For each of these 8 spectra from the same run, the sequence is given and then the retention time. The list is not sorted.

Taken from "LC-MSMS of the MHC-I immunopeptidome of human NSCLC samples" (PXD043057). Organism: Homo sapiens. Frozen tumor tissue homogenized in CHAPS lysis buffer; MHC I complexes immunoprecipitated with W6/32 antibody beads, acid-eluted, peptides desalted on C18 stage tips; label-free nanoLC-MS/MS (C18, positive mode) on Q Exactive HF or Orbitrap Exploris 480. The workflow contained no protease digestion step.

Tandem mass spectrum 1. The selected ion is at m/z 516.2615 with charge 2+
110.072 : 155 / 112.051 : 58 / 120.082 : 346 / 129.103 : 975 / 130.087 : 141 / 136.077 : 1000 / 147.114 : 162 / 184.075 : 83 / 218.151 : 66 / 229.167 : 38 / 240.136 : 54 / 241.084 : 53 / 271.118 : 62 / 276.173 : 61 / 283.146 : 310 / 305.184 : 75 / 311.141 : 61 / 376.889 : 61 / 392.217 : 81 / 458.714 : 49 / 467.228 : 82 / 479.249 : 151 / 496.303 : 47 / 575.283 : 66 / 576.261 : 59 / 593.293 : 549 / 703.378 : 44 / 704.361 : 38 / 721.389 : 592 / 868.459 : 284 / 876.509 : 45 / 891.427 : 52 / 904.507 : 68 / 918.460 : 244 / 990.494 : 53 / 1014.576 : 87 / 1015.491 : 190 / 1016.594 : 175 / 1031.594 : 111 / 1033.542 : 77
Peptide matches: {"YFKNSSSAK": "near certain, 99%"}
Marked peaks: 120.082 (imm. F) | 129.103 (y1-H2O) | 130.087 (y1-NH3) | 136.077 (imm. Y) | 147.114 (y1) | 218.151 (y2) | 276.173 (int(FK)) | 283.146 (a2) | 305.184 (y3) | 311.141 (b2) | 392.217 (y4) | 479.249 (y5) | 575.283 (y6-H2O) | 576.261 (y6-NH3) | 593.293 (y6) | 703.378 (y7-H2O) | 704.361 (y7-NH3) | 721.389 (y7) | 868.459 (y8)
RT (min): 13.9

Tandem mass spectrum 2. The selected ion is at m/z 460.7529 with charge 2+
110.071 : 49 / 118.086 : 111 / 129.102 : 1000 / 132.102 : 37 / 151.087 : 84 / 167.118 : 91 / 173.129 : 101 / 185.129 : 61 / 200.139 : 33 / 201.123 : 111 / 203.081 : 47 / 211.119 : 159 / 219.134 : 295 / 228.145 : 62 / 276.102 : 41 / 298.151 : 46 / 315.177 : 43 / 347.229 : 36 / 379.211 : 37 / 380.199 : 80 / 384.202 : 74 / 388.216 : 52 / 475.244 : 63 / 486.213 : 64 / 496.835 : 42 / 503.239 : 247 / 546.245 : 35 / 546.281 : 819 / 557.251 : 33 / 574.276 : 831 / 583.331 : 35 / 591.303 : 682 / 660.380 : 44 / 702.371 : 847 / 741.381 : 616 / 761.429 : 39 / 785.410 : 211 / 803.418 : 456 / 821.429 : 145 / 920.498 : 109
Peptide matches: {"ARSMGAKTV": "near certain, 99%"}
Marked peaks: 118.086 (y1) | 200.139 (int(AK)) | 201.123 (y2-H2O) | 211.119 (b2-NH3) | 219.134 (y2) | 228.145 (b2) | 276.102 (int(SMG)) | 298.151 (b3-NH3) | 315.177 (b3) | 347.229 (y3) | 475.244 (a5) | 486.213 (b5-NH3) | 503.239 (b5) | 546.281 (a6) | 557.251 (b6-NH3) | 574.276 (b6) | 702.371 (b7) | 785.410 (b8-H2O) | 803.418 (b8) | 920.498 (precursor)
RT (min): 15.5

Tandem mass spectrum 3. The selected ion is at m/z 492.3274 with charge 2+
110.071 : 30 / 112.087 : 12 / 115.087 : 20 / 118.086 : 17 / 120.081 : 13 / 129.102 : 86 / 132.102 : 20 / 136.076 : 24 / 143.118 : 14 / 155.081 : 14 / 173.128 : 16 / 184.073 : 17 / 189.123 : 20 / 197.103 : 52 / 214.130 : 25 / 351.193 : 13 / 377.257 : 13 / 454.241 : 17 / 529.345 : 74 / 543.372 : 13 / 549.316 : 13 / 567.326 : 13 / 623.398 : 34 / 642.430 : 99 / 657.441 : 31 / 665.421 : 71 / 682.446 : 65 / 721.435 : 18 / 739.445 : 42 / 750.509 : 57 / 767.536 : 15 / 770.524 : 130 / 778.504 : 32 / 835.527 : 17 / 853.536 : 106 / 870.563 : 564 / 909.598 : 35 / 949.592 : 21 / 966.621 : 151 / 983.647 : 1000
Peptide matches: {"GRKLARLGL": "near certain, 99%"}
Marked peaks: 112.087 (imm. R-NH3) | 132.102 (y1) | 189.123 (y2) | 197.103 (b2-NH3) | 214.130 (b2) | 377.257 (y7-NH3^2) | 529.345 (y5) | 642.430 (y6) | 665.421 (b6-NH3) | 682.446 (b6) | 770.524 (y7) | 778.504 (b7-NH3) | 835.527 (b8-NH3) | 909.598 (y8-NH3) | 983.647 (precursor)
RT (min): 36.2

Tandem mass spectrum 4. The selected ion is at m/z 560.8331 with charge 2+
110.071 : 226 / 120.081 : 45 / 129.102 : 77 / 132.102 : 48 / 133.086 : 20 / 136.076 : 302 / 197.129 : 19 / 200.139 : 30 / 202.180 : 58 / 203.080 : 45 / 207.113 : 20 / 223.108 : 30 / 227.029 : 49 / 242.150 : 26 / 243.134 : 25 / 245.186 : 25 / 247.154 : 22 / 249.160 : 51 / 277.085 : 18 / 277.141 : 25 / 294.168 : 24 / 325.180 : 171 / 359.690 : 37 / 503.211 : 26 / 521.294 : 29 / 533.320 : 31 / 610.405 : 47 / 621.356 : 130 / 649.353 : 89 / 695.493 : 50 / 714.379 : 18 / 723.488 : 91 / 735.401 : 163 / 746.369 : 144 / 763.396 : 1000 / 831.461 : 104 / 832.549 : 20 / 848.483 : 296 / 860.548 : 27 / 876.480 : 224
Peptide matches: {"HRNLQNLLI": "near certain, 99%"}
Marked peaks: 110.071 (imm. H) | 132.102 (y1) | 242.150 (int(LQ)) | 245.186 (y2) | 277.141 (b2-NH3) | 294.168 (b2) | 325.180 (b5^2) | 521.294 (b4) | 621.356 (a5) | 649.353 (b5) | 735.401 (a6) | 746.369 (b6-NH3) | 763.396 (b6) | 848.483 (a7) | 876.480 (b7)
RT (min): 54.7

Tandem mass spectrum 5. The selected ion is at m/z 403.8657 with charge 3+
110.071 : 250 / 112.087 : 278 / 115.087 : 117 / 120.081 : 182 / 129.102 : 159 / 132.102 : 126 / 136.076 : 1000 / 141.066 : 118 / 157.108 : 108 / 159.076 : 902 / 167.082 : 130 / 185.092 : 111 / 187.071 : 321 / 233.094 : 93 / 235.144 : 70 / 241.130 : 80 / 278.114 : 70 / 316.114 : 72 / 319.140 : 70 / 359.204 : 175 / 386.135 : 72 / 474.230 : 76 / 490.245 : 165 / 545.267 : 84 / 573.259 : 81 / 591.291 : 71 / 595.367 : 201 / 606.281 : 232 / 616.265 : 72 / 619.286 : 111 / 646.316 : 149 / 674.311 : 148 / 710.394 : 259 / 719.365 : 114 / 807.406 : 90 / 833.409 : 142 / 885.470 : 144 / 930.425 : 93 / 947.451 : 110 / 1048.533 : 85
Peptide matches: {"VYNNIMRHY": "near certain, 99%"}
Marked peaks: 110.071 (imm. H) | 112.087 (imm. R-NH3) | 136.076 (imm. Y) | 235.144 (a2) | 319.140 (y2) | 474.230 (y7^2) | 606.281 (y4) | 719.365 (y5) | 833.409 (y6) | 930.425 (y7-NH3) | 947.451 (y7)
RT (min): 36.0

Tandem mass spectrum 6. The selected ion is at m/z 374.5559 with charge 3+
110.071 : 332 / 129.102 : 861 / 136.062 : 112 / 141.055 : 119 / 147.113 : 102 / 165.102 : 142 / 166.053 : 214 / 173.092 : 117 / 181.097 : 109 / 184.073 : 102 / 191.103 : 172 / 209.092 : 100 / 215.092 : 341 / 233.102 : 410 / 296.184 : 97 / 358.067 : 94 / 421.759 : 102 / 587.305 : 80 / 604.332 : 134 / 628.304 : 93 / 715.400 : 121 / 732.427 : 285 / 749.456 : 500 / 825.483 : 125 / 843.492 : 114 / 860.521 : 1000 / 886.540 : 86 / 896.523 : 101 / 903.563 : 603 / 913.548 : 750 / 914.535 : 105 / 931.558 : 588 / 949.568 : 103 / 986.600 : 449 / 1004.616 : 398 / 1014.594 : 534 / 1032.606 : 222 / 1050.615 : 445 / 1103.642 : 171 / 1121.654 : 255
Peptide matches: {"RRYQKKATA": "near certain, 99%"}
Marked peaks: 173.092 (y2-H2O) | 191.103 (y2) | 296.184 (b2-NH3) | 421.759 (b6-H2O^2) | 587.305 (b4-NH3) | 604.332 (b4) | 715.400 (b5-NH3) | 732.427 (b5) | 843.492 (b6-NH3) | 860.521 (b6) | 903.563 (a7) | 913.548 (b7-H2O) | 914.535 (b7-NH3) | 931.558 (b7) | 1004.616 (a8) | 1014.594 (b8-H2O) | 1032.606 (b8) | 1121.654 (precursor)
RT (min): 11.7

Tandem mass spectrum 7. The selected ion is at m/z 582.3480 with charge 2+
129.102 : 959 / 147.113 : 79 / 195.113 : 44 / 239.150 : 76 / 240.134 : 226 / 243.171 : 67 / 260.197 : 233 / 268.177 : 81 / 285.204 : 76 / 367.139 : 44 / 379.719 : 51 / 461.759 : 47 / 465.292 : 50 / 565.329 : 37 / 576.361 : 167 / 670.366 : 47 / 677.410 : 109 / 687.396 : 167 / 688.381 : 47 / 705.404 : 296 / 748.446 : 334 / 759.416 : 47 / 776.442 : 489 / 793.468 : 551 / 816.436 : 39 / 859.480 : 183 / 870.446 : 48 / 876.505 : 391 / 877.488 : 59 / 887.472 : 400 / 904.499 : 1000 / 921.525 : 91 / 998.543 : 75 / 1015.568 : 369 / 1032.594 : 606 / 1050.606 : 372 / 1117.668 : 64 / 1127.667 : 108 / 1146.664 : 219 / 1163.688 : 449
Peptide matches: {"KRYKEAQKI": "near certain, 99%"}
Marked peaks: 243.171 (y2-NH3) | 260.197 (y2) | 268.177 (b2-NH3) | 285.204 (b2) | 379.719 (b6-H2O^2) | 576.361 (b4) | 677.410 (a5) | 687.396 (b5-H2O) | 688.381 (b5-NH3) | 705.404 (b5) | 748.446 (a6) | 759.416 (b6-NH3) | 776.442 (b6) | 876.505 (a7) | 887.472 (b7-NH3) | 904.499 (b7) | 1015.568 (b8-NH3) | 1032.594 (b8) | 1163.688 (precursor)
RT (min): 13.8

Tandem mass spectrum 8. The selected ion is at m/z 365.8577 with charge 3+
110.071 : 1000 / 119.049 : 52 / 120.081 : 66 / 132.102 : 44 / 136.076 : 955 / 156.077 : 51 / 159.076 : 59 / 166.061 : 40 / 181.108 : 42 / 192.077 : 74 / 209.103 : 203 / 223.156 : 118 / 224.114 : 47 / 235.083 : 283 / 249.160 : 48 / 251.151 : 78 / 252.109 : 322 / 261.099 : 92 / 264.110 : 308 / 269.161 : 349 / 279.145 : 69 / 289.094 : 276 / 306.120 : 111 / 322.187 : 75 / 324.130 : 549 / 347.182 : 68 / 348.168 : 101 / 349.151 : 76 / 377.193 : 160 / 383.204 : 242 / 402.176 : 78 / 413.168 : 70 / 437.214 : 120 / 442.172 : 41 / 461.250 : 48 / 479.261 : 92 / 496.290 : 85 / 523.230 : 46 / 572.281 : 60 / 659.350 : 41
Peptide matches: {"DAHIYLNHI": "near certain, 99%"}
Marked peaks: 110.071 (imm. H) | 132.102 (y1) | 136.076 (imm. Y) | 159.076 (a2) | 181.108 (int(AH-CO)) | 209.103 (int(AH)) | 224.114 (int(NH-CO)) | 251.151 (y2-H2O) | 252.109 (int(NH)) | 269.161 (y2) | 306.120 (b3-H2O) | 322.187 (int(AHI)) | 324.130 (b3) | 383.204 (y3) | 437.214 (b4) | 479.261 (y4-NH3) | 496.290 (y4) | 659.350 (y5)
RT (min): 46.3